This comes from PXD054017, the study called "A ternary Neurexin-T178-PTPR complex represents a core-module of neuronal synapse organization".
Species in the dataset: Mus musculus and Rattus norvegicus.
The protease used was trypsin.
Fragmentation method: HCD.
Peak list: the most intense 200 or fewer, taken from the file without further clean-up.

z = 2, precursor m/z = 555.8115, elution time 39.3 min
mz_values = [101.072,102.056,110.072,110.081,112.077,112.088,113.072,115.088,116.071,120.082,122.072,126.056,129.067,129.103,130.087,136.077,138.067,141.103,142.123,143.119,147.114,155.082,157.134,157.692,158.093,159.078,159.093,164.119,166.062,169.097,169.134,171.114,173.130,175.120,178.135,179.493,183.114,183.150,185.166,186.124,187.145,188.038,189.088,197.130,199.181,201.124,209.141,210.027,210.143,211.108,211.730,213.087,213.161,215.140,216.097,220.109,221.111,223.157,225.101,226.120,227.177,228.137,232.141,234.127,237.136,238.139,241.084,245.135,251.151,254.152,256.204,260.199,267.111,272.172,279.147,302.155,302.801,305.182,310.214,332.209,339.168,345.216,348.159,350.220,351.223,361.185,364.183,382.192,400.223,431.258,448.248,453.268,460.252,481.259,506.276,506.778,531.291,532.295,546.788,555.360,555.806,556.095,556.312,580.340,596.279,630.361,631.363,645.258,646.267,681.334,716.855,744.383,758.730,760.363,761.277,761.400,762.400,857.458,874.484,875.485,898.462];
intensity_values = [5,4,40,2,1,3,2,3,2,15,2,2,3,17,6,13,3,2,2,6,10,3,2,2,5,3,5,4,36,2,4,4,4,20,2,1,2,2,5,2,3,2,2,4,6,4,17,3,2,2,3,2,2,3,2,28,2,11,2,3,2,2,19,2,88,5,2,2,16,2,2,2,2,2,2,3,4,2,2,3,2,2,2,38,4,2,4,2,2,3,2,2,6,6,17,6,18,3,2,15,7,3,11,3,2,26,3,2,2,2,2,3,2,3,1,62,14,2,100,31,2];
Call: VHLMVAVEGR [0.99]
Elemental formula: C48H83N15O13S | Mass error: +6.2 ppm | Intensity explained: 63% | Bonds covered: 9 of 9 | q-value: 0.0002 | Measured neutral mass: 1109.608 Da | Order taken from the database: none
Identified fragments: 102.06 immonium E | 110.07 immonium H | 112.09 immonium R-17 | 143.12 int. VA-28 | 158.09 y1-17 | 171.11 int. VA | 175.12 y1 | 209.14 a2 | 210.14 a2 iso1 | 223.16 int. HL-28 | 232.14 y2 | 237.14 b2 | 238.14 b2 iso1 | 245.14 int. LM | 251.15 int. HL | 302.16 int. MVA | 332.21 b3-18 | 350.22 b3 | 351.22 b3 iso1 | 361.19 y3 | 382.19 int. HLM | 453.27 a4 | 460.25 y4 | 481.26 b4 | 506.28 y9^2 | 506.78 y9^2 iso1 | 531.29 y5 | 532.30 y5 iso1 | 630.36 y6 | 631.36 y6 iso1 | 761.40 y7 | 762.40 y7 iso1 | 857.46 y8-17 | 874.48 y8 | 875.49 y8 iso1